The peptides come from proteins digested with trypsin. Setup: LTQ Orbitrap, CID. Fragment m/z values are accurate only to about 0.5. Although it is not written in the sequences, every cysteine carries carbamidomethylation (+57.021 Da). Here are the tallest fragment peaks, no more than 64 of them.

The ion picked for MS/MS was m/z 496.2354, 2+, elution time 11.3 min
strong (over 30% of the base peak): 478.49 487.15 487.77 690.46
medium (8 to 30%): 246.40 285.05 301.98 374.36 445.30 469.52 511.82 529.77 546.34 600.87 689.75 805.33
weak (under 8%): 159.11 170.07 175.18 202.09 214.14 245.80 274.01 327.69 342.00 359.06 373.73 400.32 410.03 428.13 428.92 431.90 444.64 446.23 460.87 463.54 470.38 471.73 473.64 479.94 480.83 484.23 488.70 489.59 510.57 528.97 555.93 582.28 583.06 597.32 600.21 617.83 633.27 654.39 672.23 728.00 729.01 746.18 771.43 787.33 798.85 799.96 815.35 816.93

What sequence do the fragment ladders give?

The precursor at m/z 496.2354, charge 2+, has a neutral mass of 990.456 Da.

The y-ion series, read from the C-terminus, with a start of 19.018 (water plus a proton):
y1 175.18: +156.16 = R
y2 246.40: +71.22 = A
y3 374.36: +127.96 = K/Q
y4 445.30: +70.94 = A
y5 546.34: +101.04 = T
y6 633.27: +86.93 = S
y7 690.46: +57.19 = G
y8 805.33: +114.87 = D
From the final y ion to the full peptide (MH+): 186.13 = W

The b series is read from the N-terminus and starts from a proton (1.007):
b2 301.98: +300.97 = a gap that fits D + W (order open)
b3 359.06: +57.08 = G

For the matched peptide, WDGSTAQAR, the calculated mass is 990.452 Da. Telling K from Q takes more than these masses.

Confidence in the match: secure
Fragment assignments:
y1	175.18
y2	246.40
b2	301.98
b3	359.06
y3	374.36
y4	445.30
precursor-H2O^2	487.15
y5	546.34
b6-H2O	600.21
y6	633.27
y7	690.46
y8-H2O	787.33
y8	805.33